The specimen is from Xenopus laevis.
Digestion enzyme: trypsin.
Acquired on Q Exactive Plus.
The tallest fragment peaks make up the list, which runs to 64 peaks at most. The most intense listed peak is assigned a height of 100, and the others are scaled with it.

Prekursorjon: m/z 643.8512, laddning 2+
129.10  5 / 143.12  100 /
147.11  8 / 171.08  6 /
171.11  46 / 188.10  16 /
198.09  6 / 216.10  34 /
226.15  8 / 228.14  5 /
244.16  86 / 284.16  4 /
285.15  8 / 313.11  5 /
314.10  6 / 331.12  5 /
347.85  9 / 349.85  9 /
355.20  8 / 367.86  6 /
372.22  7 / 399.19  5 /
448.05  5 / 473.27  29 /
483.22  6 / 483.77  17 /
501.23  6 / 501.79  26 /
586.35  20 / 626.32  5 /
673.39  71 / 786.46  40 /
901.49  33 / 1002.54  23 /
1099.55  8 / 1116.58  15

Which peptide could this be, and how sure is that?
* GLNTDLSITQPK	0.99

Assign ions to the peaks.
143.12 = a2, 244.16 = y2, 673.39 = y6, 171.11 = b2, 786.46 = y7, 216.10 = internal NT, 901.49 = y8, 473.27 = y4, 1002.54 = y9, 586.35 = y5, 188.10 = internal NT-CO, 1116.58 = y10, 355.20 = y3-NH3, 147.11 = y1, 226.15 = y2-H2O, 285.15 = b3, 1099.55 = y10-NH3, 372.22 = y3, 198.09 = internal NT-H2O, 483.22 = b5-H2O, 501.23 = b5, 129.10 = y1-H2O, 313.11 = internal NTD-H2O, 331.12 = internal NTD

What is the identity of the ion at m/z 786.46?
Peak at m/z 786.46, assigned y7: the last 7 residues (LSITQPK), charge 1+.

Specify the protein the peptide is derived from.
Proline rich coiled-coil 2A L homeolog isoform X1 (prrc2a.L, A0A8J1LGP5), residues 370 to 381; number of other genes with the same peptide: 1.

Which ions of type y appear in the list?
y1, y2, y3, y4, y5, y6, y7, y8, y9 and y10.

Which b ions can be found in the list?
b2, b3 and b5.